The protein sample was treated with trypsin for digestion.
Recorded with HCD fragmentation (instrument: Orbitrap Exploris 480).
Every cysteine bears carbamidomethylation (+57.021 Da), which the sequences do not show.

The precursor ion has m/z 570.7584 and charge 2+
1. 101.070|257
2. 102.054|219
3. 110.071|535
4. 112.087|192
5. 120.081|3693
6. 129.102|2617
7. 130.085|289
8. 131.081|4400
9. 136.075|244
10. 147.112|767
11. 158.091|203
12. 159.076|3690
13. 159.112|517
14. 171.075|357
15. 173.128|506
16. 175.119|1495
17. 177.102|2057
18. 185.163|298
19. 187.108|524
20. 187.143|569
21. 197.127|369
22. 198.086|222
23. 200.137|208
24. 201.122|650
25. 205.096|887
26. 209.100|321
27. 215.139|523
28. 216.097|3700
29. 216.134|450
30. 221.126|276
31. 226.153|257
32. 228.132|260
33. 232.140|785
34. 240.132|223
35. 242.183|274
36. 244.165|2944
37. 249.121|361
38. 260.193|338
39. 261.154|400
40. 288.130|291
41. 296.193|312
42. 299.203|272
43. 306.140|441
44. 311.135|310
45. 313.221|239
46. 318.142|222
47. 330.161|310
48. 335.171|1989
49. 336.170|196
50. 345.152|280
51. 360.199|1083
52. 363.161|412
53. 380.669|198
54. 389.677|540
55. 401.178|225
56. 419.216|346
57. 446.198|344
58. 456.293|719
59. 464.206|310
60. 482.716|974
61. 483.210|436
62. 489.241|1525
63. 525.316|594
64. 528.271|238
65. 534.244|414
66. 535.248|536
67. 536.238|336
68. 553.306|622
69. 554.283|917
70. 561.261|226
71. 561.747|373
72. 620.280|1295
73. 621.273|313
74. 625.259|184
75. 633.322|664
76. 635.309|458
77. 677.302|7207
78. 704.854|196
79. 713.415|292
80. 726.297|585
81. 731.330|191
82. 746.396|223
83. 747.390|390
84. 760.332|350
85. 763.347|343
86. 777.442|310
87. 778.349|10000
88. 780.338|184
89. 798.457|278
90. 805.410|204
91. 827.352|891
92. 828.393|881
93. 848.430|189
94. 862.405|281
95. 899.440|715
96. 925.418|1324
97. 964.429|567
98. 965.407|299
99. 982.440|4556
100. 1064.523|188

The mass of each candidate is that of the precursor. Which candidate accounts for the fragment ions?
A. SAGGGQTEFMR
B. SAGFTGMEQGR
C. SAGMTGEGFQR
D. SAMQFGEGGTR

(B)
b and y ions matched in the spectrum: 5 for A, 13 for B, 5 for C and 3 for D.

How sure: confident, 99%
Explained peaks:
101.070  Q immonium
102.054  E immonium
112.087  R-NH3 immonium
120.081  F immonium
131.081  a2
158.091  y1-NH3
159.076  b2
175.119  y1
177.102  int GF-CO
198.086  b3-H2O
205.096  int GF
216.097  b3
221.126  int FT-CO
232.140  y2
249.121  int FT
335.171  a4
345.152  b4-H2O
360.199  y3
363.161  b4
380.669  y7-H2O++
389.677  y7++
446.198  b5-H2O
482.716  y9-H2O++
483.210  y9-NH3++
489.241  y4
561.747  parent-H2O++
620.280  y5
677.302  y6
760.332  y7-H2O
778.349  y7
925.418  y8
964.429  y9-H2O
965.407  y9-NH3
982.440  y9